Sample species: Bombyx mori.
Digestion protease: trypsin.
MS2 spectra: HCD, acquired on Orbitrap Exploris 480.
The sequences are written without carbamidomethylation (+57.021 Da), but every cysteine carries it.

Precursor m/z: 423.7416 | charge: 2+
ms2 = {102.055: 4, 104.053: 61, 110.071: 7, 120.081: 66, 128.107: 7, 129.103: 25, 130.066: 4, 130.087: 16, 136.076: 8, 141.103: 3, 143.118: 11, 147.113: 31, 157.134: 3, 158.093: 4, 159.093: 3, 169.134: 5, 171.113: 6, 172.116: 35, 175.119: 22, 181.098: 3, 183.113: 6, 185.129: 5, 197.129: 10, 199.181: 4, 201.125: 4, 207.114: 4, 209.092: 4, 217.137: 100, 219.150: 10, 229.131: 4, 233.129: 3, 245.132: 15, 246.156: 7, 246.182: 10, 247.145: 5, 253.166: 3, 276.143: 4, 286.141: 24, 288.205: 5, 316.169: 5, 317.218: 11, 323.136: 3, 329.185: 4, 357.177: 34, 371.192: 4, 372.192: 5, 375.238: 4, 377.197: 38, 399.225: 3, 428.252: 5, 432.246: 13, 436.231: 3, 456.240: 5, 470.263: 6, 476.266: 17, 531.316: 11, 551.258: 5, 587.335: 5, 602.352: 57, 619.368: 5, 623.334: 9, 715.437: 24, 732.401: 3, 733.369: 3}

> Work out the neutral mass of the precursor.
845.469 Da, i.e. (m/z − 1.00728) × 2.

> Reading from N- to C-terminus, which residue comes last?
K, that is, lysine.

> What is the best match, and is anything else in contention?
{"MLAVDAVK": "99%"}

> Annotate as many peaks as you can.
217.137 [a2], 104.053 [imm M], 602.352 [y6], 357.177 [int. AVDA], 147.113 [y1], 129.103 [y1-H2O], 286.141 [int. AVD], 715.437 [y7], 130.087 [y1-NH3], 245.132 [b2], 432.246 [y4], 143.118 [int. AV-CO], 531.316 [y5], 317.218 [y3], 246.182 [y2], 171.113 [int. AV], 316.169 [b3], 185.129 [int. LA], 157.134 [int. LA-CO], 399.225 [int. LAVD]

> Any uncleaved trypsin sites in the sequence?
No missed cleavages.

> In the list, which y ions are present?
y1, y2, y3, y4, y5, y6 and y7.